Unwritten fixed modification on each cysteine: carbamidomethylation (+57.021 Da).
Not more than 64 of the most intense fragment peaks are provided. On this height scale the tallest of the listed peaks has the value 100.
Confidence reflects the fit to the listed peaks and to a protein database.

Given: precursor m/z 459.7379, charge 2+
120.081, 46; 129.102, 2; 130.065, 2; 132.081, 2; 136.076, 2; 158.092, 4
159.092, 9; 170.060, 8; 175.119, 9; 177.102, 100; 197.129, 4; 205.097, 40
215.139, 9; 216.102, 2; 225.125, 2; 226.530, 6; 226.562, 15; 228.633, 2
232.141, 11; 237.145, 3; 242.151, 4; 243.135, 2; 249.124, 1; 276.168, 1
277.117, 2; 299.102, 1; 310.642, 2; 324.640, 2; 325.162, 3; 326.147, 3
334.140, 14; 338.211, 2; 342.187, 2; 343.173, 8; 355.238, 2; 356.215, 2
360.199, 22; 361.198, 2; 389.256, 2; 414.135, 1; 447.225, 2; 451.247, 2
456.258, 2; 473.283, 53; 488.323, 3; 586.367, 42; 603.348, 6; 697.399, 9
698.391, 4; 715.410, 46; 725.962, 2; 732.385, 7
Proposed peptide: WEDVLTR, 90%
Modifications: none | Formula: C41H63N11O13 | Error: +0.6 ppm | Intensity explained: 8% | Bond coverage: 6 of 6 | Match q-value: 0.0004 | Protein: AMP-dependent synthetase/ligase domain-containing protein (FOMPIDRAFT_1023925, S8FPD4) | Residues whose order the peaks leave open: none
Peak annotations:
- 175.119: y1
- 276.168: y2
- 389.256: y3
- 488.323: y4
- 603.348: y5
- 732.385: y6
- 158.092: y1-17
- 159.092: W immonium
Looks chimeric with: GFEIIQGR, 2+, precursor 460.25. Ions: b2 205.097, y2 232.141, b3 334.140, y3 360.199, b4 447.225, y4 473.283, y5 586.367, y6 715.410

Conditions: The sample analysed here came from Fomitopsis pinicola. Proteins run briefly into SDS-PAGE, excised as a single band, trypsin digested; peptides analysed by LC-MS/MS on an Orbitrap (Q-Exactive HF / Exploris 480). Proteolysis: trypsin. Acquired on Orbitrap Exploris 480.